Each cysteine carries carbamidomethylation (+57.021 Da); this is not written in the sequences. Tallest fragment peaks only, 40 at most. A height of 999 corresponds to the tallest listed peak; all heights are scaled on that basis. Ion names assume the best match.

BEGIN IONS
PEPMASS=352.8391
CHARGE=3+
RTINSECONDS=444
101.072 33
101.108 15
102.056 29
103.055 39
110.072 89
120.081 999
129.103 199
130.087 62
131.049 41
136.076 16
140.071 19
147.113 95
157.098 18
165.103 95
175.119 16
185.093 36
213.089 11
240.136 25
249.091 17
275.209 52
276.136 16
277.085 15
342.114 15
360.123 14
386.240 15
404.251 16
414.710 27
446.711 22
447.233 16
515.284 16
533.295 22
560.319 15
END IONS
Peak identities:
ion	m/z
y1+ +K	147.11
y2+ +K	275.21
y3+ +E	404.25
y4+ +E	533.30
b2+ +FQ	276.14
y1-H2O+	129.10
y1-NH3+	130.09
y3-H2O+	386.24
y4-H2O+	515.28
y7-NH3++	446.71
TM(ox) internal	249.09
M(ox)E internal	277.09
imm. Q	101.07
imm. K	101.11
imm. E	102.06
imm. F	120.08
Peptide: FQTM(ox)EEKK
Confidence in the match: 99%
Competing matches: nothing close
Precursor mass error: -0.3 ppm | Explained intensity: 77% | Bond coverage: 5 of 7 | Organism: Homo sapiens | Stretches of unproven order: F1-Q2, T3-M4

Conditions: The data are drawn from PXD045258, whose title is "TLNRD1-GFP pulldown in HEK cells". The sample analysed here came from Homo sapiens. GFP-Trap pulldown from HEK293T lysates; SDS-PAGE short run, lanes cut into five bands, in-gel reduction, alkylation and trypsin digestion; nano-LC C18 30-min gradient on Q Exactive, top-10 DDA HCD. Conditions of this sample: strain: HEK293T; material: cell lysate; genotype: transient expression of GFP-TLNRD1; treatment: GFP-TLNRD1 bait; medium: DMEM with 10% fetal bovine serum; extract: GFP-Trap pulldown. The peptides come from proteins digested with trypsin. Mass spectrometer Orbitrap Fusion Lumos, fragmentation HCD.